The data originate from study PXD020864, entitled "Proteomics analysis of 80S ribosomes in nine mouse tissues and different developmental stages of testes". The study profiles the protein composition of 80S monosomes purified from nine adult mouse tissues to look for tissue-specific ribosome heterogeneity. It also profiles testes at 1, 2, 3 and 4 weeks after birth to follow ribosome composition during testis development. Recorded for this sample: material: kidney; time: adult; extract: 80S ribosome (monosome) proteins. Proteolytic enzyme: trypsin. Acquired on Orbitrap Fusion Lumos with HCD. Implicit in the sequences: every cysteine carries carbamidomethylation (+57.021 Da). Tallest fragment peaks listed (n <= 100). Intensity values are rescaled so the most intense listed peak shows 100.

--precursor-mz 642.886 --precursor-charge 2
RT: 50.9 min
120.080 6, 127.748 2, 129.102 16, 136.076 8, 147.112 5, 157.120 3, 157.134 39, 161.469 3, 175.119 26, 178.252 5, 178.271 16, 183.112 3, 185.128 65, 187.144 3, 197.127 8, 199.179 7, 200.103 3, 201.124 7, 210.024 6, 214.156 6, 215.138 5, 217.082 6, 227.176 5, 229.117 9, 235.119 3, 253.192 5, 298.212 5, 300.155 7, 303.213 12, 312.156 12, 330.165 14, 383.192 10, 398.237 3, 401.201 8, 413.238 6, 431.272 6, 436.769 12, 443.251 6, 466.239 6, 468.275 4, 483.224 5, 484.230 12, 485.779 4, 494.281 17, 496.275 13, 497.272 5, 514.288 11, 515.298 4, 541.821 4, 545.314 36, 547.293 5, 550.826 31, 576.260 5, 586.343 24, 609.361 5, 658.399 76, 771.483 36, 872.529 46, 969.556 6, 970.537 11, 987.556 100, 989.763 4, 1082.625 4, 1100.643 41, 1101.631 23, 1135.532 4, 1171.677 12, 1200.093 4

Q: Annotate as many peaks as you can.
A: y1 (175.119), y2 (303.213), y3 (431.272), y4 (545.314), y5 (658.399), y6 (771.483), y7 (872.529), y7²⁺ (436.769), y8 (987.556), y8²⁺ (494.281), y9 (1100.643), y9²⁺ (550.826), y10 (1171.677), y10²⁺ (586.343), b2 (185.128), b3 (298.212), b4 (413.238), b5 (514.288), y8-NH3 (970.537), y9-H2O (1082.625), y9-H2O²⁺ (541.821), b5-H2O (496.275), b6-H2O (609.361), a2 (157.134), int TI-CO (187.144), int TI-H2O (197.127), int II-CO (199.179), int ID-CO (201.124), int TI (215.138), int DT (217.082), int II (227.176), int ID (229.117), int AID (300.155), int IDT-H2O (312.156), int IDT (330.165), int AIDT (401.201), int IDTI (443.251)

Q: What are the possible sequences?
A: IAIDTIINQKR, confident, 99%

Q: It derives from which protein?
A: ATP synthase F(1) complex subunit alpha, mitochondrial (Atp5f1a, Q03265), residues 221 to 231.

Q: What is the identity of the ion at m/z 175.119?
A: m/z 175.119 is identified as y1, representing the last residue (R), charge 1+.

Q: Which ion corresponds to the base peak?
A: m/z 987.556 = y8; the last 8 residues (DTIINQKR), charge 1+.